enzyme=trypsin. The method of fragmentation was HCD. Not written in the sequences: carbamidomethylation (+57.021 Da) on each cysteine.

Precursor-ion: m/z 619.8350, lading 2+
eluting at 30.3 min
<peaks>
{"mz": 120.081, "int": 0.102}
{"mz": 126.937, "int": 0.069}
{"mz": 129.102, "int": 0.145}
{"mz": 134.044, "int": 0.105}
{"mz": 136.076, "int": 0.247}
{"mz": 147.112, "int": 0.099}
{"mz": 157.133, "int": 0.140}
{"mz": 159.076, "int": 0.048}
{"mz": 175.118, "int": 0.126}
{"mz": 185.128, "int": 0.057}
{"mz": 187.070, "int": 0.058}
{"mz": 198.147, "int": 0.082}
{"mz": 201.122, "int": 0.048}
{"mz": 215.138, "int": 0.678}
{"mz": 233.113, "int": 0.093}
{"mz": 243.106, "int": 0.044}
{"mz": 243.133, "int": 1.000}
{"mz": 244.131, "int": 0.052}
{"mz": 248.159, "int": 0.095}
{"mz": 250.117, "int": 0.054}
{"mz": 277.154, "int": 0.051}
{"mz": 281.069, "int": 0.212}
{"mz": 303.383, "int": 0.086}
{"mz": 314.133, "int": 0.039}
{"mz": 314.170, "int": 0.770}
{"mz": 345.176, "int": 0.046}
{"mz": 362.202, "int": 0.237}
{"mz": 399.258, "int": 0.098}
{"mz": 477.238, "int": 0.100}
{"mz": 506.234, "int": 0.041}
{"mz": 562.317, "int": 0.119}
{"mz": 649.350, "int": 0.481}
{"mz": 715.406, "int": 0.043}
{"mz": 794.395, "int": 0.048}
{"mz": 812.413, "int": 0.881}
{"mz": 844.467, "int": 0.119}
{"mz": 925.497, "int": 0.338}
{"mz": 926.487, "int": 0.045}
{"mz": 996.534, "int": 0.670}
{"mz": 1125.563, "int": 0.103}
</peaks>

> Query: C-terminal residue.
K (lysine).

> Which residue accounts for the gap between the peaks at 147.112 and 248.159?
The interval measures 101.047 and matches threonine (T), residue mass 101.048.

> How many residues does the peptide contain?
11 residues long.

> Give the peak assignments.
147.112 y1 +K, 248.159 y2 +T, 362.202 y3 +N, 562.317 y5 +SI, 649.350 y6 +S, 812.413 y7 +Y, 925.497 y8 +L, 996.534 y9 +A, 243.133 b2 +LE, 314.170 b3 +A, 129.102 y1-H2O, 345.176 y3-NH3, 794.395 y7-H2O, 215.138 a2, 157.133 internal-AL-CO, 185.128 internal-AL, 201.122 internal-SI, 277.154 internal-LY, 136.076 Y immonium

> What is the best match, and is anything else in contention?
LEALYSSINTK (prob. 0.99)

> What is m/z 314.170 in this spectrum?
The ion at m/z 314.170 is b3, corresponding to the first 3 residues (LEA), charge 1+.